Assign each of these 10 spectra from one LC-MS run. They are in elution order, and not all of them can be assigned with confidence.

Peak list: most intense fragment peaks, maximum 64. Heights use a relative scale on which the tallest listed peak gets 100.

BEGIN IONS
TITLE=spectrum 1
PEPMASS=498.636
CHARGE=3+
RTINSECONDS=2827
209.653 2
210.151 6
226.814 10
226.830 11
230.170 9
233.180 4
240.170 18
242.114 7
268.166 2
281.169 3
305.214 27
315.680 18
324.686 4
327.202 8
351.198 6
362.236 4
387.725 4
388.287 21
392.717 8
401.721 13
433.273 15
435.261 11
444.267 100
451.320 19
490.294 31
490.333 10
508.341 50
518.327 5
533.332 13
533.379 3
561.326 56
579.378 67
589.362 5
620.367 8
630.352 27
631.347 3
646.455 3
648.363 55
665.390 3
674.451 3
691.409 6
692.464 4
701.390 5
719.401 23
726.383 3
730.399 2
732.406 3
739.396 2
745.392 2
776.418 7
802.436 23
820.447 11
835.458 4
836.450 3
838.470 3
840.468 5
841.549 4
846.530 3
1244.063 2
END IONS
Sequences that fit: no reliable match

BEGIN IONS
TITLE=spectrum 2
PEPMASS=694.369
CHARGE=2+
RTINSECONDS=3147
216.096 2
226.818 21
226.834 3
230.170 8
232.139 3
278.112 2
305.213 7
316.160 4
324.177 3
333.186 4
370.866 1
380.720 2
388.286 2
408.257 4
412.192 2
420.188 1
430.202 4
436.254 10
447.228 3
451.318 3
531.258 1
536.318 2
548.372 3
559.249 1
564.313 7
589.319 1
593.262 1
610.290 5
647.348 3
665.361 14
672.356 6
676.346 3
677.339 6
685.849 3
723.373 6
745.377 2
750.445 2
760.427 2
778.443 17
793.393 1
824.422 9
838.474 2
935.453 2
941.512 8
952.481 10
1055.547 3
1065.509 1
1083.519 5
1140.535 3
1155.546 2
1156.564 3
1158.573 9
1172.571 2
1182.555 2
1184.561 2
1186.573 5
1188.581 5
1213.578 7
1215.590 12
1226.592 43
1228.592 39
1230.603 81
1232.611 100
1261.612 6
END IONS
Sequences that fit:
#1 [+304.2071]-MQTLYNTGR: 0.99
PTMs: a TMTpro tag on the N-terminus
Assigned peaks: y2 = 232.139, whole tag = 305.213, y3-NH3 = 316.160, y3 = 333.186, a1 = 408.257, y4-NH3 = 430.202, b1 = 436.254, y4 = 447.228, a2 = 536.318, b2 = 564.313, y5-NH3 = 593.262, y5 = 610.290, b3-H2O = 647.348, b3 = 665.361, precursor-NH3(2+) = 685.849, y6 = 723.373, a4 = 750.445, b4-H2O = 760.427, b4 = 778.443, y7 = 824.422, y8-NH3 = 935.453, b5 = 941.512, y8 = 952.481, b6 = 1055.547

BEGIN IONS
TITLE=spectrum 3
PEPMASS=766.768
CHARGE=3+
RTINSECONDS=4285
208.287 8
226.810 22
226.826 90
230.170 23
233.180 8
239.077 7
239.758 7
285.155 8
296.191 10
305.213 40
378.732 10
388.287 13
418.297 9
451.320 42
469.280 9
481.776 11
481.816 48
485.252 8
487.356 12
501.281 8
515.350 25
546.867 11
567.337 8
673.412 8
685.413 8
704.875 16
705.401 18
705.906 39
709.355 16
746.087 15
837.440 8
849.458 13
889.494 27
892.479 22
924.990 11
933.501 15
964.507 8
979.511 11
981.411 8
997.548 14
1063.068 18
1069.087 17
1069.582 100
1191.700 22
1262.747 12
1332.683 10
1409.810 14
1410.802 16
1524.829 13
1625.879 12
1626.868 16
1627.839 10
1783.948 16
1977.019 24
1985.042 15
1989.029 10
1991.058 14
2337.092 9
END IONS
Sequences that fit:
#1 [+304.2071]-PISATDFAGGDEIIRK[+304.2071]: 0.99
PTMs: a TMTpro tag on the N-terminus and a TMTpro tag on K16
Protein: PorV/PorQ family protein (Bd3145, Q6MIL0)
Assigned peaks: whole tag = 305.213, y1 = 451.320, y5(2+) = 481.816, a2 = 487.356, b2 = 515.350, b4 = 673.412, y10(2+) = 705.401, b6 = 889.494, y14(2+) = 892.479, y8 = 1191.700, y9 = 1262.747, y10 = 1409.810, y10+i = 1410.802, y11 = 1524.829, y12 = 1625.879, y14 = 1783.948

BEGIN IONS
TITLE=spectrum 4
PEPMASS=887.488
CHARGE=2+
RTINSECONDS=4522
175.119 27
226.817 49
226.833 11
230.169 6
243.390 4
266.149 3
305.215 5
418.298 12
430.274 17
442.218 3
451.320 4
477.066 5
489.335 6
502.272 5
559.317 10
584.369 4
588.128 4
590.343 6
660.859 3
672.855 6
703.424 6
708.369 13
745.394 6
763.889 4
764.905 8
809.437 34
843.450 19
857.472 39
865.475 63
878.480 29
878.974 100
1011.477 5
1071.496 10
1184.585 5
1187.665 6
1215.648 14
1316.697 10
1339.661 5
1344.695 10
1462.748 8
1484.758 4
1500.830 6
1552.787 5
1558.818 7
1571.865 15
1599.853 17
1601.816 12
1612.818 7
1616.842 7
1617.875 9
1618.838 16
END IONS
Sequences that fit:
#1 [+304.2071]-LATLPTYEEAIAR plus a sodium ion in place of a proton (+21.982 Da), site not determined: 0.90
Assigned peaks: y1 = 175.119, whole tag = 305.215, b1 = 418.298, y4 = 430.274, b2 = 489.335, y5 = 559.317, precursor-H2O(2+) = 878.480, precursor-NH3(2+) = 878.974, y9 = 1071.496, y10 = 1184.585, b8 = 1215.648, a9 = 1316.697, y12-NH3 = 1339.661, b9 = 1344.695, a12 = 1571.865, b12 = 1599.853

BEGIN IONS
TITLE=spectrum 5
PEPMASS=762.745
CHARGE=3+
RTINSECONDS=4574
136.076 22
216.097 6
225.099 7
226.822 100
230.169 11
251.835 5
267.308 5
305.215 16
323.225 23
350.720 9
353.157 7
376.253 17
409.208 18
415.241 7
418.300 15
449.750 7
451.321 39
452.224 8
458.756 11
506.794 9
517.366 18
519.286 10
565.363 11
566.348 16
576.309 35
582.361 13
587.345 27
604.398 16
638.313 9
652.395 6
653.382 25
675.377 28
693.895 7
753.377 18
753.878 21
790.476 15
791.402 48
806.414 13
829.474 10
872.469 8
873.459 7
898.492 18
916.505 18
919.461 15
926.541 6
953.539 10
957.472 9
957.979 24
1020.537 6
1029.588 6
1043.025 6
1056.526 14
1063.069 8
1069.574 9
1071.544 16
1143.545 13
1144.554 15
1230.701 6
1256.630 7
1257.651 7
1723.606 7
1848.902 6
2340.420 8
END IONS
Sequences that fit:
#1 [+304.2071]-APNIESIISHQPLEYNR selected as M+1: 0.99
PTMs: a TMTpro tag on the N-terminus
Assigned peaks: imm. Y = 136.076, whole tag = 305.215, int(SHQ) = 353.157, b1 = 376.253, y3 = 452.224, b3 = 587.345, b10-NH3(2+) = 675.377, y6 = 791.402, b5 = 829.474, b6-H2O = 898.492, b6 = 916.505, y7 = 919.461, b7 = 1029.588, y8 = 1056.526, y9 = 1143.545, y9+i = 1144.554, y10 = 1256.630

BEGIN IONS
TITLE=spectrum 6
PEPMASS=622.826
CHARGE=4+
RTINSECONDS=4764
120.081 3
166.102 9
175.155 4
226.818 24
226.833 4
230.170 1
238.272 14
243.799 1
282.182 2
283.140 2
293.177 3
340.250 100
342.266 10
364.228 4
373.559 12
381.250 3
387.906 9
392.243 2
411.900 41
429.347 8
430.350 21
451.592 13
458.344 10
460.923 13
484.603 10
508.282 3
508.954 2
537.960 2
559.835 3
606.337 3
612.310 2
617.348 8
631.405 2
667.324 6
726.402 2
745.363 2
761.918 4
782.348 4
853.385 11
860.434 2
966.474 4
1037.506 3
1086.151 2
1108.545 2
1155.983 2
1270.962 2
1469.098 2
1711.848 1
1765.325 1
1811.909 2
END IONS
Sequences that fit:
#1 [+304.2071]-FK[+304.2071]D[-18.0106]HDFAAIADFDMVR: 0.80
#2 [+304.2071]-FK[+304.2071]DHD[-18.0106]FAAIADFDMVR: 0.05
Assigned peaks (first sequence): imm. F = 120.081, b4(3+) = 373.559, b5(3+) = 411.900, b6(3+) = 460.923, b7(3+) = 484.603, b8(3+) = 508.282, b4(2+) = 559.835, b5(2+) = 617.348, y5 = 667.324, b7(2+) = 726.402, b8(2+) = 761.918, y6 = 782.348, y7 = 853.385, y8 = 966.474, y9 = 1037.506, y10 = 1108.545

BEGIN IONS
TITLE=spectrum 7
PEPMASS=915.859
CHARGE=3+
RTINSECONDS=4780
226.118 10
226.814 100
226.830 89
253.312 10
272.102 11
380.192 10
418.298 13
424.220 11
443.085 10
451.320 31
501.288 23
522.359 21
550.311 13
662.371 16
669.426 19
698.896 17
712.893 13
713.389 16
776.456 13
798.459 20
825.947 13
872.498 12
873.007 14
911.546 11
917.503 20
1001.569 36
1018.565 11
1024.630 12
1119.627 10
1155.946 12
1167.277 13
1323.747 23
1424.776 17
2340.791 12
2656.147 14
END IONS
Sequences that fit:
#1 [+304.2071]-RDVTPQPPQTPQALLEFAK[+304.2071] selected as M+1: 0.99
PTMs: a TMTpro tag on the N-terminus and a TMTpro tag on K19
Assigned peaks: int(PQ) = 226.118, int(TPQP) = 424.220, y1 = 451.320, b6(2+) = 501.288, y2 = 522.359, b9(2+) = 662.371, y3 = 669.426, b10(2+) = 712.893, b10(2+)+i = 713.389, b4 = 776.456, y4 = 798.459, y13(2+) = 872.498, y13(2+)+i = 873.007, y5 = 911.546, b14(2+) = 917.503, b6 = 1001.569, y6 = 1024.630, b9 = 1323.747, b10 = 1424.776

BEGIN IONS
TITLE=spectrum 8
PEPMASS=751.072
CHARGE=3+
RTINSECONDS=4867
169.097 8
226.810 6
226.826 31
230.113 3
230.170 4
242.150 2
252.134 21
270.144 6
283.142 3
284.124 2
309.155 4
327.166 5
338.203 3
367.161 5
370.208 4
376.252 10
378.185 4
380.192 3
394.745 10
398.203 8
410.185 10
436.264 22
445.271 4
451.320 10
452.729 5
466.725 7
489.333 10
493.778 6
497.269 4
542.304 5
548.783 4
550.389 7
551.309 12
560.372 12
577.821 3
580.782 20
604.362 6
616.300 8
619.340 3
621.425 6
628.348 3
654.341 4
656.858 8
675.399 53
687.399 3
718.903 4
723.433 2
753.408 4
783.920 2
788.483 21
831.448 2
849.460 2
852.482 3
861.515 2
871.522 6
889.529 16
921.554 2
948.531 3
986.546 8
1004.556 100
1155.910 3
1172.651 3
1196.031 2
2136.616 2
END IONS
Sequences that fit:
#1 [+304.2071]-M[+15.9949]HDDLIDAVNWAVK[+304.2071]: 0.45
#2 [+304.2071]-MH[+15.9949]DDLIDAVNWAVK[+304.2071]: 0.25
Assigned peaks (first sequence): b4(2+) = 410.185, y1 = 451.320, b5(2+) = 466.725, y2 = 550.389, b7(2+) = 580.782, b8(2+) = 616.300, y3 = 621.425, y5 = 921.554

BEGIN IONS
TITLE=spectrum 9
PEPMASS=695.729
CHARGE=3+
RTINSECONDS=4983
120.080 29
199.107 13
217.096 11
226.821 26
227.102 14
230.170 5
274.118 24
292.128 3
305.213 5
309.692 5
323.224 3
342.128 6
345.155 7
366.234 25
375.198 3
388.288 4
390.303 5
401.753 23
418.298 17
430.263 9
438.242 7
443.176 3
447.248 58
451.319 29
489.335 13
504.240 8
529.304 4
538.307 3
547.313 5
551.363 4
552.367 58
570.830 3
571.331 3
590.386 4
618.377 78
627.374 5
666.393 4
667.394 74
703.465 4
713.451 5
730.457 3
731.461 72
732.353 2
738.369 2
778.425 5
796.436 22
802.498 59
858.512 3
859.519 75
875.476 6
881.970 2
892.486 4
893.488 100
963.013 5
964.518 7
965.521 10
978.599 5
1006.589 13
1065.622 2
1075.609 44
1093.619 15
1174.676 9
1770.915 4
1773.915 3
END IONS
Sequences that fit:
#1 [+304.2071]-IAELAGFSVPEN[+0.9840]TK[+304.2071]: 0.99
PTMs: a TMTpro tag on the N-terminus, deamidation on N12 and a TMTpro tag on K14
Assigned peaks: imm. F = 120.080, int(PE-CO) = 199.107, int(PE) = 227.102, int(GFS-H2O) = 274.118, int(GFS) = 292.128, whole tag = 305.213, int(PEN[+0.9840]) = 342.128, a1 = 390.303, b1 = 418.298, y5-H2O(2+) = 438.242, int(PEN[+0.9840]T) = 443.176, y5(2+) = 447.248, y1 = 451.319, b2 = 489.335, y2 = 552.367, a3 = 590.386, b3 = 618.377, y3 = 667.394, a4 = 703.465, b4-H2O = 713.451, b4 = 731.461, y4-H2O = 778.425, y4 = 796.436, b5 = 802.498, b6 = 859.519, y5-H2O = 875.476, y5 = 893.488, b7 = 1006.589, a8 = 1065.622, b8-H2O = 1075.609, b8 = 1093.619, b9-H2O = 1174.676

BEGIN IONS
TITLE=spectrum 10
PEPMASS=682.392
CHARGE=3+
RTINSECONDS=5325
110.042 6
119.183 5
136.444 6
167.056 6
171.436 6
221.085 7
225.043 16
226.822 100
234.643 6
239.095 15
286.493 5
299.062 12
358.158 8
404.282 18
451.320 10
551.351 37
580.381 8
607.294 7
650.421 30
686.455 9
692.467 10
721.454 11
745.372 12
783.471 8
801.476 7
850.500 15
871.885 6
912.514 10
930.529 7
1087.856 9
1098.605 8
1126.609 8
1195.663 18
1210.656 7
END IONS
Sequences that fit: no peptide assigned

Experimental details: The peptides result from digestion with trypsin. The mass spectrometer was Orbitrap Fusion Lumos.